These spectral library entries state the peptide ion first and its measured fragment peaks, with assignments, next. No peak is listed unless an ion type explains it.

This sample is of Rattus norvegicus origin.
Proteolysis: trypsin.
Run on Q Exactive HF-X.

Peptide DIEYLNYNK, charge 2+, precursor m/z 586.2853
BEGIN PEAKS
201.120 = 100 a2
229.120 = 19 b2
244.130 = 5 y2-NH3
261.160 = 13 y2
358.160 = 7 b3
388.190 = 3 IEY-H2O internal
391.200 = 7 YLN internal
406.200 = 2 IEY internal
407.190 = 2 y3-NH3
424.220 = 12 y3
503.220 = 2 b4-H2O
520.240 = 2 EYLN internal
521.240 = 5 y4-NH3
538.260 = 16 y4
651.350 = 11 y5
797.370 = 2 y6-NH3
814.410 = 11 y6
925.430 = 3 y7-H2O
943.450 = 12 y7
END PEAKS
How sure: 0.99